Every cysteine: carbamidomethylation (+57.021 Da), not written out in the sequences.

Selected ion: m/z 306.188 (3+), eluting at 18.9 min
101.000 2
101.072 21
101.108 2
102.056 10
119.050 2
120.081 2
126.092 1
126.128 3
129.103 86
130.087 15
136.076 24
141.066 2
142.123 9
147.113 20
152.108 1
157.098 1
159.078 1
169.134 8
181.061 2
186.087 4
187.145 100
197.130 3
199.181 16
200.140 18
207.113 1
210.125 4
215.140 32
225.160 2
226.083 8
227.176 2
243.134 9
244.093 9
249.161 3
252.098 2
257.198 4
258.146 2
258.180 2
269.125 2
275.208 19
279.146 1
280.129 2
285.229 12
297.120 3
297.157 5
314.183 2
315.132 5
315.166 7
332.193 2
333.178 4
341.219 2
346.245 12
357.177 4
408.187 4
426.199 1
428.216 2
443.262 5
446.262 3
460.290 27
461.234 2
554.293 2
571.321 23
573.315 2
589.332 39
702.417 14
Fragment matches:
  101.108 Imm-K
  102.056 Imm-E
  129.103 y1-H2O
  130.087 y1-NH3
  147.113 y1
  186.087 int NA
  187.145 a2
  197.130 b2-H2O
  199.181 int LL-CO
  200.140 int AK
  215.140 b2
  226.083 int EN-H2O
  227.176 int LL
  243.134 int LE
  244.093 int EN
  257.198 y2-H2O
  258.180 y2-NH3
  275.208 y2
  297.120 int ENA-H2O
  314.183 int NAK
  315.132 int ENA
  346.245 y3
  357.177 int LEN
  428.216 int LENA
  443.262 y4-NH3
  460.290 y4
  571.321 y5-H2O
  589.332 y5
  702.417 y6
Ranked matches: {"TLLENAKK": "99%"}
Chemical formula: C40H73N11O13
Calculated monoisotopic mass: 915.5389 Da
Bonds covered: 6 of 7
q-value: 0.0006
From protein: Phosphoglycerate kinase (pgk, A0A0B7GTT2)
Protein positions: 271-278
Observed mass: 915.542 Da
Order taken from the database: T1-L2

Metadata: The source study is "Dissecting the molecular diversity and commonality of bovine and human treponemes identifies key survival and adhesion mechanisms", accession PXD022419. Digestion enzyme: trypsin. Run on Q Exactive.